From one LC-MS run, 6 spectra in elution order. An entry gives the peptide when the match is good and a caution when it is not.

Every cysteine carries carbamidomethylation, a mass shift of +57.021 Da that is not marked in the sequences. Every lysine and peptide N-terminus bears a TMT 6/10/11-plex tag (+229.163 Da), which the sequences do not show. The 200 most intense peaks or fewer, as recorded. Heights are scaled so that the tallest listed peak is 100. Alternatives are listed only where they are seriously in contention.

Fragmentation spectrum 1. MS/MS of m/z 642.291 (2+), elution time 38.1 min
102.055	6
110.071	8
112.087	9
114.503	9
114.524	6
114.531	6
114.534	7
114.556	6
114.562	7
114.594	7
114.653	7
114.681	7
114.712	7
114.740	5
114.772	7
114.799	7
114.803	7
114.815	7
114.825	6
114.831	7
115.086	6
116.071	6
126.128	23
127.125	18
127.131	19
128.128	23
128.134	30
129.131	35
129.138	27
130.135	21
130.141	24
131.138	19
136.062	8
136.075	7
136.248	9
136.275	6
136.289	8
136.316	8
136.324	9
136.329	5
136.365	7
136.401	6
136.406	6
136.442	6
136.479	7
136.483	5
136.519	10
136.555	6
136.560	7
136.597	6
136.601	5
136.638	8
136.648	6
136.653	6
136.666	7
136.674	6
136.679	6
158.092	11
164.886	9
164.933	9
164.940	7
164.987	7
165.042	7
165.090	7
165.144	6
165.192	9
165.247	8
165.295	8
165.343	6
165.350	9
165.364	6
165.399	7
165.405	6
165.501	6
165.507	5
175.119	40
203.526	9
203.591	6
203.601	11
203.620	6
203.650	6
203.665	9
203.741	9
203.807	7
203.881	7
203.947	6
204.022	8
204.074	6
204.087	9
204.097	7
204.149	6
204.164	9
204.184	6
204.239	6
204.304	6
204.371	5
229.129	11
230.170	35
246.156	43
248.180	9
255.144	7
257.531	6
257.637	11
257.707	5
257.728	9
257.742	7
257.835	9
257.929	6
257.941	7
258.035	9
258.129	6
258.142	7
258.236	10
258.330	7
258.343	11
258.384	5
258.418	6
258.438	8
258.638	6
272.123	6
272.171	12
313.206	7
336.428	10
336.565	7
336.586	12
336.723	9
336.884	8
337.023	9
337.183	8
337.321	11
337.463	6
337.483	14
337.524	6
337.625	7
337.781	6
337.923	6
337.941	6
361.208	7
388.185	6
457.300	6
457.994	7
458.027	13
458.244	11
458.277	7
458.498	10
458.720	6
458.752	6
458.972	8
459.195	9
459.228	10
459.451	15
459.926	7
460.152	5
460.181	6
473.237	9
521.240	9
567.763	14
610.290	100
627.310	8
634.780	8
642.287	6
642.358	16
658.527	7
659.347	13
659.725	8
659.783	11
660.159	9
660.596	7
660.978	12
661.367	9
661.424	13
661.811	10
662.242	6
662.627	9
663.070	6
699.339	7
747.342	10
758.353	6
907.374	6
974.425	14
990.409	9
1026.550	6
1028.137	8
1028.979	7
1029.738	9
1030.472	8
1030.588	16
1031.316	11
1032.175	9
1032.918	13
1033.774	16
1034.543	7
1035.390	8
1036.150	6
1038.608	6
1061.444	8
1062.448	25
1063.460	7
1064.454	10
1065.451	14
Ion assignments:
y1+ +R	175.12
y2+ +A	246.16
b1+ +M	361.21
b2+ +C	521.24
y1-NH3+	158.09
y2-NH3+	229.13
y7-CH4SO+	699.34
b5-CH4SO+	758.35
b7-CH4SO+	974.43
prec-CH4SO++	610.29
prec++	642.29
Imm-E	102.06
Imm-R-NH3	112.09
whole tag	230.17
reporter ion	126.13
reporter ion	127.13
reporter ion	127.13
reporter ion	128.13
reporter ion	128.13
reporter ion	129.13
reporter ion	129.14
reporter ion	130.14
reporter ion	130.14
reporter ion	131.14
Top hit: MCPGM[Oxidation]SEAR
How sure: 75%
Other contenders: M[Oxidation]CPGMSEAR (10%)

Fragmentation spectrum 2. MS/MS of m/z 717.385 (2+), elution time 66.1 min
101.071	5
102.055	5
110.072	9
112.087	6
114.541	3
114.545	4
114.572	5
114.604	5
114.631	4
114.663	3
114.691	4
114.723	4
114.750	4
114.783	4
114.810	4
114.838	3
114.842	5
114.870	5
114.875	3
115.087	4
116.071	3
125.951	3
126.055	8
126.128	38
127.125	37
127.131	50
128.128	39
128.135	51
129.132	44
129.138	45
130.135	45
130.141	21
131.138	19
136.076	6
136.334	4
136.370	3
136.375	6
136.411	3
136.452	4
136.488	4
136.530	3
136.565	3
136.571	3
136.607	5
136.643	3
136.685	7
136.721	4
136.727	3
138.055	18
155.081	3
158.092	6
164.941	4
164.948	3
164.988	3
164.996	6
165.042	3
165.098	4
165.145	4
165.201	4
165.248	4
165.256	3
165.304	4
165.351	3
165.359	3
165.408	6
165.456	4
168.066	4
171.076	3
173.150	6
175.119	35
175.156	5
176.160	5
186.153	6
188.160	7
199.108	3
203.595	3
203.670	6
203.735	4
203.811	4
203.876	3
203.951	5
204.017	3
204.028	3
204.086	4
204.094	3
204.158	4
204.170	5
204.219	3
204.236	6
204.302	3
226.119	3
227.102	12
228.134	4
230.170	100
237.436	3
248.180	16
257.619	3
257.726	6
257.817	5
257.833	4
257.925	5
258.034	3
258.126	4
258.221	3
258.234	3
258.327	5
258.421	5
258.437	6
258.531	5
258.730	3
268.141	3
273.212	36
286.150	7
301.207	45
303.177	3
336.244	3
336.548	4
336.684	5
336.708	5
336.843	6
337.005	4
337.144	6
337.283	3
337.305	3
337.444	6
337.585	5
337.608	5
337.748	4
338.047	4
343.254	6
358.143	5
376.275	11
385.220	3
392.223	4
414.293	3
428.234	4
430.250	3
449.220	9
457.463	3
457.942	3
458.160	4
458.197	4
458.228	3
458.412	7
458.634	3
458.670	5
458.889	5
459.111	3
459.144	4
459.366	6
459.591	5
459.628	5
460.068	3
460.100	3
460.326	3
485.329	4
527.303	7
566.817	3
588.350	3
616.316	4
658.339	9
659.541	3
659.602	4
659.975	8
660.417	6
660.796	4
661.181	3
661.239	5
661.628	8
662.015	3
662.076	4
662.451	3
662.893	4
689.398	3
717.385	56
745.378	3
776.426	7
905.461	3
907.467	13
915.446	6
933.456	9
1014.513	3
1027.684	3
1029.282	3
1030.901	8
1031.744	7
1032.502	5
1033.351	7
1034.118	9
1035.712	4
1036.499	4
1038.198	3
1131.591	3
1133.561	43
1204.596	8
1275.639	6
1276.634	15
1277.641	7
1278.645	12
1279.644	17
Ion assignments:
y1+ +R	175.12
y2+ +Q	303.18
y5+ +SVV	588.35
y6+ +T	689.40
y7+ +S	776.43
y8+ +M	907.47
y10+ +PE	1133.56
b1+ +A	301.21
b3+ +PE	527.30
b4+ +M	658.34
b5+ +S	745.38
b7+ +TS	933.46
b9+ +VV	1131.59
y1-NH3+	158.09
y2-NH3+	286.15
y3-NH3+	385.22
y6-NH3++	336.68
b7-H2O+	915.45
b8-H2O+	1014.51
a1+	273.21
a7+	905.46
prec++	717.39
internal-PEM	358.14
Imm-Q	101.07
Imm-E	102.06
Imm-R-NH3	112.09
whole tag	230.17
reporter ion	126.13
reporter ion	127.13
reporter ion	127.13
reporter ion	128.13
reporter ion	128.14
reporter ion	129.13
reporter ion	129.14
reporter ion	130.14
reporter ion	130.14
reporter ion	131.14
Top hit: APEMSTSVVQR
How sure: 98%

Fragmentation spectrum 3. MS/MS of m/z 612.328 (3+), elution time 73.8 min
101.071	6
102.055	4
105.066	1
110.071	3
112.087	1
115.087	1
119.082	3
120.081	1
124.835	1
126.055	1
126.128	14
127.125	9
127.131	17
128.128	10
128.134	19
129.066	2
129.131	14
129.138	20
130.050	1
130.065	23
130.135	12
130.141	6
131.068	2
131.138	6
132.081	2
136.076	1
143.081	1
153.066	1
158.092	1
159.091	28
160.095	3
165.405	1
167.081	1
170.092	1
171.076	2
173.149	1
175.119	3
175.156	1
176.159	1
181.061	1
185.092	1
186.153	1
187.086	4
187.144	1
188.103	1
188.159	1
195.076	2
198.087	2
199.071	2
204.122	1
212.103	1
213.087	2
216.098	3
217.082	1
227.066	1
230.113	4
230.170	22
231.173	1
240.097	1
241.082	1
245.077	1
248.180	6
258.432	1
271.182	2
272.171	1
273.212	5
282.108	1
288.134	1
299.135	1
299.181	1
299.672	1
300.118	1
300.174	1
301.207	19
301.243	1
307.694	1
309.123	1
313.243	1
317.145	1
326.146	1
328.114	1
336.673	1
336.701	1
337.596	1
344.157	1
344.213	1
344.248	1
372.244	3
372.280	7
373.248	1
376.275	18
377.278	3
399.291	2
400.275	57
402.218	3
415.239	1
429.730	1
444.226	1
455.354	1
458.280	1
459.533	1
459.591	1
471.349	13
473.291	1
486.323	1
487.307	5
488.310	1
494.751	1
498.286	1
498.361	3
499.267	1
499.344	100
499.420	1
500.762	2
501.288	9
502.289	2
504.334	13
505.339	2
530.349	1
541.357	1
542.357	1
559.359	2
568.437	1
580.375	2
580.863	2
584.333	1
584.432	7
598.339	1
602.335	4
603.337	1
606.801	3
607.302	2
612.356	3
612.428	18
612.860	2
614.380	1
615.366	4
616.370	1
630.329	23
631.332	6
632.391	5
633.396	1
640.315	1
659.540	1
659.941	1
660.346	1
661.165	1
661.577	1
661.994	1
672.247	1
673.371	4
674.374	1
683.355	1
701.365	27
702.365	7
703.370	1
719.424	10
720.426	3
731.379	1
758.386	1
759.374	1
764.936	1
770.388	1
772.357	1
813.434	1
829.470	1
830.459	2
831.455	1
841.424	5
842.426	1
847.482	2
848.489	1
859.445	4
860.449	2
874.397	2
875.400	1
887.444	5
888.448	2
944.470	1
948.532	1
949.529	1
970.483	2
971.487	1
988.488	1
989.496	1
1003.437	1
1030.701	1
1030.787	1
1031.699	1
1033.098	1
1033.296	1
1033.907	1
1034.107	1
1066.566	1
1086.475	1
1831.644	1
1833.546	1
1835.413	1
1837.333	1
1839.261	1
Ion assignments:
y1+ +K	376.28
y2+ +Q	504.33
y3+ +Q	632.39
y4+ +S	719.42
y5+ +Q	847.48
y6+ +T	948.53
b1+ +A	301.21
b2+ +A	372.24
b3+ +E	501.29
b4+ +E	630.33
b5+ +A	701.37
b6+ +W	887.44
b7+ +T	988.49
y2-H2O+	486.32
y2-NH3+	487.31
y3-H2O+	614.38
y3-NH3+	615.37
y5-H2O+	829.47
y5-NH3+	830.46
y5-H2O++	415.24
y11-NH3++	759.37
b5-H2O+	683.36
b7-H2O+	970.48
a1+	273.21
a2+	344.25
a3+	473.29
a4+	602.34
a5+	673.37
a6+	859.45
internal-TQS-H2O	299.14
internal-TQS	317.15
internal-QSQ-H2O	326.15
internal-QSQ	344.16
Imm-Q	101.07
Imm-E	102.06
Imm-W	159.09
whole tag	230.17
reporter ion	126.13
reporter ion	127.13
reporter ion	127.13
reporter ion	128.13
reporter ion	128.13
reporter ion	129.13
reporter ion	129.14
reporter ion	130.14
reporter ion	130.14
reporter ion	131.14
Imm-W 13C	160.10
whole tag 13C	231.17
b2+ 13C	373.25
y1+ 13C	377.28
y2-NH3+ 13C	488.31
b3+ 13C	502.29
y2+ 13C	505.34
a4+ 13C	603.34
y3-NH3+ 13C	616.37
b4+ 13C	631.33
y3+ 13C	633.40
a5+ 13C	674.37
b5+ 13C	702.37
b5+ 13C2	703.37
y4+ 13C	720.43
y5-NH3+ 13C	831.46
y5+ 13C	848.49
a6+ 13C	860.45
b6+ 13C	888.45
y6+ 13C	949.53
b7-H2O+ 13C	971.49
b7+ 13C	989.50
Top hit: AAEEAWTQSQQK
How sure: 99%

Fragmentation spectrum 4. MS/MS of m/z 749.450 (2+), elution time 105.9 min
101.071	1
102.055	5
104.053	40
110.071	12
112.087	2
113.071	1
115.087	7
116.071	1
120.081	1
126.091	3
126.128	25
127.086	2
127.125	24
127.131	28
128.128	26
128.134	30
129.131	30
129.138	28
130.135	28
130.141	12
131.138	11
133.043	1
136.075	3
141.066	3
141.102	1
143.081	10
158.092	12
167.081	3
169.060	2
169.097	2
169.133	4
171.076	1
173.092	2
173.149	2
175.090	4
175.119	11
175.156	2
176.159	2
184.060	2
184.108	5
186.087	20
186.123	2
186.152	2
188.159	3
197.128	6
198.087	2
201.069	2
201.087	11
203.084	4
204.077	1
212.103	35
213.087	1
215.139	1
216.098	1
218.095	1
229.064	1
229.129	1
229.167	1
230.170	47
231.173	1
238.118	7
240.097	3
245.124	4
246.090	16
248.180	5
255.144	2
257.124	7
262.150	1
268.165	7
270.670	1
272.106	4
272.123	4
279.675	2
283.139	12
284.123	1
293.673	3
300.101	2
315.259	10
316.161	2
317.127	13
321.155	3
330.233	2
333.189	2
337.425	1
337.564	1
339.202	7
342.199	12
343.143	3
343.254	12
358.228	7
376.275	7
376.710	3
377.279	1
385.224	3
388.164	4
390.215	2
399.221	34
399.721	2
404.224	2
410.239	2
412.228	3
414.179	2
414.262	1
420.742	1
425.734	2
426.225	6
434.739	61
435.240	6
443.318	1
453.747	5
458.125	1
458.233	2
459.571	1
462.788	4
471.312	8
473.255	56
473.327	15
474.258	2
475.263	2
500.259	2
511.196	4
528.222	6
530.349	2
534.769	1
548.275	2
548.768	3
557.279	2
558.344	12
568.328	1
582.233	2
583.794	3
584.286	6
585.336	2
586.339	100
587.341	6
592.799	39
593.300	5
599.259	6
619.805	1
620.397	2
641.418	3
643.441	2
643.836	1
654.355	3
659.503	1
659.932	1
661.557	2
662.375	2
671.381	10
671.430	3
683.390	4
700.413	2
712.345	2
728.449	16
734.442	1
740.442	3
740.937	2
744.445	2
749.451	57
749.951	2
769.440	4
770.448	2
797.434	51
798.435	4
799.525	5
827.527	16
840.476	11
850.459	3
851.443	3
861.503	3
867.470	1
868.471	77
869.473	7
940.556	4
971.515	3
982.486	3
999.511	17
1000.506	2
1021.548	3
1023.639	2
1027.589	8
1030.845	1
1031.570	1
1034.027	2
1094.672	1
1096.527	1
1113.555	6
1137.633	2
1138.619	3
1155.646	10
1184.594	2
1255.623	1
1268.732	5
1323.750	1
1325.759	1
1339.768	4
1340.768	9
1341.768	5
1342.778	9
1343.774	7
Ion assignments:
y1+ +R	175.12
y2+ +S	262.15
y3+ +A	333.19
y4+ +A	404.22
y7+ +PVA	671.38
y10+ +LGV	940.56
y11+ +S	1027.59
y12+ +Q	1155.65
b1+ +L	343.25
b2+ +Q	471.31
b3+ +S	558.34
b4+ +L	671.43
b5+ +G	728.45
b8+ +VPV	1023.64
b9+ +A	1094.67
y1-NH3+	158.09
y2-NH3+	245.12
y3-NH3+	316.16
y5-NH3+	458.23
y7-NH3+	654.36
y12-H2O+	1137.63
y12-NH3+	1138.62
a1+	315.26
a2+	443.32
a3+	530.35
prec-H2O++	740.44
prec++	749.45
Imm-Q	101.07
Imm-R-NH3	112.09
whole tag	230.17
reporter ion	126.13
reporter ion	127.13
reporter ion	127.13
reporter ion	128.13
reporter ion	128.13
reporter ion	129.13
reporter ion	129.14
reporter ion	130.14
reporter ion	130.14
reporter ion	131.14
whole tag 13C	231.17
prec-H2O++ 13C	740.94
prec++ 13C	749.95
Top hit: LQSLGVPVAAASR
How sure: 90%

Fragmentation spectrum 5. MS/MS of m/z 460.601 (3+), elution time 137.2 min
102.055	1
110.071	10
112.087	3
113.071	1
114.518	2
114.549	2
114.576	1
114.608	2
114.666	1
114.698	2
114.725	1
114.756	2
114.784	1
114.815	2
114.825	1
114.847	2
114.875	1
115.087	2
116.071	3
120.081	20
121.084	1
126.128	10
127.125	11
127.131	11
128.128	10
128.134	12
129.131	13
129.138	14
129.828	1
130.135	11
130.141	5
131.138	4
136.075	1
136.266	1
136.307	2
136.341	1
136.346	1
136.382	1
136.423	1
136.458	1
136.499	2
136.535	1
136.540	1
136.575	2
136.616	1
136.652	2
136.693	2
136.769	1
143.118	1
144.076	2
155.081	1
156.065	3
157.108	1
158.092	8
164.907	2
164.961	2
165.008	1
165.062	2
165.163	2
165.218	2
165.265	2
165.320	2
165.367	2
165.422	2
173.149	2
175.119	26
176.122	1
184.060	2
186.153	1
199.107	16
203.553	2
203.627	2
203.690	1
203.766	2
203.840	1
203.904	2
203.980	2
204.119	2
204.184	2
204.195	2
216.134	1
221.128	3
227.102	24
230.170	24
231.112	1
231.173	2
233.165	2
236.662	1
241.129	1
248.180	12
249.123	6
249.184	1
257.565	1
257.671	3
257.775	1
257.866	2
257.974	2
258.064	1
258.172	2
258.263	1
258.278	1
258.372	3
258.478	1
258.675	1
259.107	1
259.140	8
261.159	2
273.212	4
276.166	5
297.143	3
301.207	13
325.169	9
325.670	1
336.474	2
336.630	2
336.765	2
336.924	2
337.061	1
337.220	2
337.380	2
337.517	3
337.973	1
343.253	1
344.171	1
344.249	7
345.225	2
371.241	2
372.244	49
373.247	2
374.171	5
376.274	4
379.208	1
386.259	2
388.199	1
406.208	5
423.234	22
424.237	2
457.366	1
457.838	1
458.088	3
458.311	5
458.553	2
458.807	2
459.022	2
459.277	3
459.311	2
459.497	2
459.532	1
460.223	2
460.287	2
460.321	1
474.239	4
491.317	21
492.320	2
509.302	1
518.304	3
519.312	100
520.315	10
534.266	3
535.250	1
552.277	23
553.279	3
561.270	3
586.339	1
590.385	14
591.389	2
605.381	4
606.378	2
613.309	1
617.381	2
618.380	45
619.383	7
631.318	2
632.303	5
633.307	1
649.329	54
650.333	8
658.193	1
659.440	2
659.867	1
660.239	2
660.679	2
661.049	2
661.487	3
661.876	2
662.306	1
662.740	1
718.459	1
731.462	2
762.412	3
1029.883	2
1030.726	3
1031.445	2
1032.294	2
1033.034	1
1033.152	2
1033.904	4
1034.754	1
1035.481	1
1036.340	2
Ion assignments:
y1+ +R	175.12
y2+ +T	276.17
y3+ +F	423.23
y4+ +E	552.28
y5+ +P	649.33
y5++	325.17
y6+ +L	762.41
b1+ +A	301.21
b2+ +A	372.24
b3+ +F	519.31
b4+ +V	618.38
b5+ +L	731.46
y1-H2O+	157.11
y1-NH3+	158.09
y2-NH3+	259.14
y3-NH3+	406.21
y4-H2O+	534.27
y4-NH3+	535.25
y5-H2O+	631.32
y5-NH3+	632.30
a1+	273.21
a2+	344.25
a3+	491.32
a4+	590.39
internal-PE-CO	199.11
internal-FT-CO	221.13
internal-PE	227.10
internal-FT-H2O	231.11
internal-FT	249.12
internal-PEF	374.17
Imm-E	102.06
Imm-R-NH3	112.09
Imm-F	120.08
whole tag	230.17
reporter ion	126.13
reporter ion	127.13
reporter ion	127.13
reporter ion	128.13
reporter ion	128.13
reporter ion	129.13
reporter ion	129.14
reporter ion	130.14
reporter ion	130.14
reporter ion	131.14
Imm-F 13C	121.08
y1+ 13C	176.12
whole tag 13C	231.17
y5++ 13C	325.67
b2+ 13C	373.25
y3+ 13C	424.24
a3+ 13C	492.32
b3+ 13C	520.32
y4+ 13C	553.28
a4+ 13C	591.39
b4+ 13C	619.38
y5-NH3+ 13C	633.31
y5+ 13C	650.33
Top hit: AAFVLPEFTR
How sure: 99%

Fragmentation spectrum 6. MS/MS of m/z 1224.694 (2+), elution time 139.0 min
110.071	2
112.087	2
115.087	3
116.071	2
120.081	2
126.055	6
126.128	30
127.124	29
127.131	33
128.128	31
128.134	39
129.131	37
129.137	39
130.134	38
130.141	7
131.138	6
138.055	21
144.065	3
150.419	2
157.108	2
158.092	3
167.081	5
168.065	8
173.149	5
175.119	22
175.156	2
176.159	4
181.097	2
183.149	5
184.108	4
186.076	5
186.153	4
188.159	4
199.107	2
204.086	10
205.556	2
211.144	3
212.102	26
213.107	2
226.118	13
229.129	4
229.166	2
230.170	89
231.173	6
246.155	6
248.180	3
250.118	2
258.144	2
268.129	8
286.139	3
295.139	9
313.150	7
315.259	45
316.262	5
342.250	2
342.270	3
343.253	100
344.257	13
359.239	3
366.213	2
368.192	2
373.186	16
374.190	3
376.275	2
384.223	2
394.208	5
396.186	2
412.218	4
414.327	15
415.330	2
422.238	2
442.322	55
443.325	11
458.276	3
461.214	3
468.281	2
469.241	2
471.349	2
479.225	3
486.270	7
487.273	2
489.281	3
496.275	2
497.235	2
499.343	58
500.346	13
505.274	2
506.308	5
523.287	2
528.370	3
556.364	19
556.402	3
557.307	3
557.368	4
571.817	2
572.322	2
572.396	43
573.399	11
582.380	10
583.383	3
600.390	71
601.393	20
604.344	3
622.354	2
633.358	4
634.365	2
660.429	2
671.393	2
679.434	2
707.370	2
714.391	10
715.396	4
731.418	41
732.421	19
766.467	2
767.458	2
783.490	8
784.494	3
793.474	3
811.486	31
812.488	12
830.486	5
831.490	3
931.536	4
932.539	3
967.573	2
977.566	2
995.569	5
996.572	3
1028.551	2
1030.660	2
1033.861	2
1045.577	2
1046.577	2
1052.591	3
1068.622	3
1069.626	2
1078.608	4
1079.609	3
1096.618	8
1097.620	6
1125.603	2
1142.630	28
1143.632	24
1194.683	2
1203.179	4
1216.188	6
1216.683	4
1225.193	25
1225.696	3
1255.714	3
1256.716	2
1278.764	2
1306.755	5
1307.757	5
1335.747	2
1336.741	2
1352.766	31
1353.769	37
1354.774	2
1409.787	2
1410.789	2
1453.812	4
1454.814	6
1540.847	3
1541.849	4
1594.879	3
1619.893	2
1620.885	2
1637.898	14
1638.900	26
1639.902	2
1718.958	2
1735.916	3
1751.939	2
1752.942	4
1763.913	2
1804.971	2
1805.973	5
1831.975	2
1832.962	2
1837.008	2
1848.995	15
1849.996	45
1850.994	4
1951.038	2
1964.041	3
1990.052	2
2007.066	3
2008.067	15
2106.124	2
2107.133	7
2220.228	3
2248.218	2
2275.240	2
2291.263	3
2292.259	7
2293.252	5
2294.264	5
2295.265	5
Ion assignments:
y1+ +R	175.12
y2+ +A	246.16
y3+ +I	359.24
y4+ +F	506.31
y6+ +PQ	731.42
y7+ +V	830.49
y8+ +T	931.54
y9+ +N	1045.58
y10+ +P	1142.63
y10++	571.82
y11+ +L	1255.71
y12+ +P	1352.77
y13+ +T	1453.81
y14+ +S	1540.85
y15+ +P	1637.90
y16+ +N	1751.94
y17+ +P	1849.00
y19+ +GT	2007.07
y20+ +V	2106.12
b1+ +L	343.25
b2+ +V	442.32
b3+ +G	499.34
b4+ +T	600.39
b6+ +PN	811.49
b8+ +PS	995.57
b9+ +T	1096.62
b11+ +PL	1306.76
y1-H2O+	157.11
y1-NH3+	158.09
y2-NH3+	229.13
y4-NH3+	489.28
y6-NH3+	714.39
y9-NH3+	1028.55
y10-NH3+	1125.60
y12-NH3+	1335.75
y15-H2O+	1619.89
y17-NH3+	1831.98
y19-NH3+	1990.05
b4-H2O+	582.38
b5-H2O+	679.43
b6-H2O+	793.47
b8-H2O+	977.57
b9-H2O+	1078.61
a1+	315.26
a2+	414.33
a3+	471.35
a4+	572.40
a6+	783.49
a8+	967.57
a9+	1068.62
a11+	1278.76
prec-NH3++	1216.19
internal-TP-H2O	181.10
internal-PL-CO	183.15
internal-PN-CO	184.11
internal-TP	199.11
internal-PL	211.14
internal-PN	212.10
internal-PQ	226.12
internal-VGT	258.14
internal-PST-H2O	268.13
internal-PST	286.14
internal-TPN-H2O	295.14
internal-TPN	313.15
internal-PQF	373.19
internal-PNPS	396.19
internal-PNTV	412.22
internal-PLPN	422.24
internal-PQFI	486.27
internal-PSTPL	496.28
internal-PNPST	497.24
internal-PLPNT	523.29
internal-PQFIA	557.31
internal-PLPNTV	622.35
Imm-R-NH3	112.09
Imm-F	120.08
whole tag	230.17
reporter ion	126.13
reporter ion	127.12
reporter ion	127.13
reporter ion	128.13
reporter ion	128.13
reporter ion	129.13
reporter ion	129.14
reporter ion	130.13
reporter ion	130.14
reporter ion	131.14
internal-PN 13C	213.11
whole tag 13C	231.17
a1+ 13C	316.26
b1+ 13C	344.26
internal-PQF 13C	374.19
a2+ 13C	415.33
b2+ 13C	443.33
internal-PQFI 13C	487.27
b3+ 13C	500.35
y10++ 13C	572.32
a4+ 13C	573.40
b4-H2O+ 13C	583.38
b4+ 13C	601.39
y6-NH3+ 13C	715.40
y6+ 13C	732.42
a6+ 13C	784.49
b6+ 13C	812.49
y7+ 13C	831.49
y8+ 13C	932.54
b8+ 13C	996.57
y9+ 13C	1046.58
a9+ 13C	1069.63
b9-H2O+ 13C	1079.61
b9+ 13C	1097.62
y10+ 13C	1143.63
prec-NH3++ 13C	1216.68
y11+ 13C	1256.72
b11+ 13C	1307.76
y12-NH3+ 13C	1336.74
y12+ 13C	1353.77
y12+ 13C2	1354.77
y13+ 13C	1454.81
y14+ 13C	1541.85
y15-H2O+ 13C	1620.89
y15+ 13C	1638.90
y15+ 13C2	1639.90
y16+ 13C	1752.94
Top hit: LVGTPNPSTPLPNTVPQFIAR
How sure: 99%

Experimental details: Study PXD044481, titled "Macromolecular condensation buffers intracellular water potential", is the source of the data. Species sampled: Mus musculus. Lysis in urea, Lys-C/trypsin digestion, TMT10plex labelling, pooled, basic pH reverse-phase fractionation into 18 fractions, nanoLC-MS/MS on Q Exactive Plus, data-dependent acquisition. Experimental condition: material: primary lung fibroblasts; tmt channels: control, hypoosmotic, hyperosmotic, low temperature, high temperature (duplicates) mixed in one run. The proteins had been digested by trypsin. Fragmentation = HCD.